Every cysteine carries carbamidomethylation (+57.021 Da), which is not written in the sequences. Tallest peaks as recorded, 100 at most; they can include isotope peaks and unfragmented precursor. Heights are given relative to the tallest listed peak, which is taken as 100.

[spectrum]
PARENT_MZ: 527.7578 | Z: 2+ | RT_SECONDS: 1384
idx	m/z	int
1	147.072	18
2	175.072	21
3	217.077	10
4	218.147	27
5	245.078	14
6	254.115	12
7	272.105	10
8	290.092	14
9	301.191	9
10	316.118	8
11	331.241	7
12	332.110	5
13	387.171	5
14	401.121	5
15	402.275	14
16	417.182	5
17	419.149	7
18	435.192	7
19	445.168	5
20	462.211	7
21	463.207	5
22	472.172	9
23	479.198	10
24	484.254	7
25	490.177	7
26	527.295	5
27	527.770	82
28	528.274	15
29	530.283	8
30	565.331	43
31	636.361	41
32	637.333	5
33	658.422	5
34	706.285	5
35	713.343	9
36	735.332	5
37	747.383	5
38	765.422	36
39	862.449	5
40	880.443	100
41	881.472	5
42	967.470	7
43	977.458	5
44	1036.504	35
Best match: SSDEAYAIAK (confidence 99%)
Modifications: none
Elemental formula: C45H71N11O18
Calculated mass: 1053.4979 Da
Bonds covered: 7 of 9
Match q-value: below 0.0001
Taxon: Mus musculus
Order taken from the database: A7-I8, A9-K10
Matched peaks: y2 at 218.15, y4 at 402.28, y5 at 565.33, y6 at 636.36, y7 at 765.42, y8 at 880.44, y9 at 967.47, b2 at 175.07, b4 at 419.15, b5 at 490.18, b5-H2O at 472.17, int. DE at 245.08, int. SDE at 332.11

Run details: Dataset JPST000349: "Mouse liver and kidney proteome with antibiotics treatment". The sample under study is from Mus musculus. The protease here was trypsin. Mass spectrometer: TripleTOF 5600.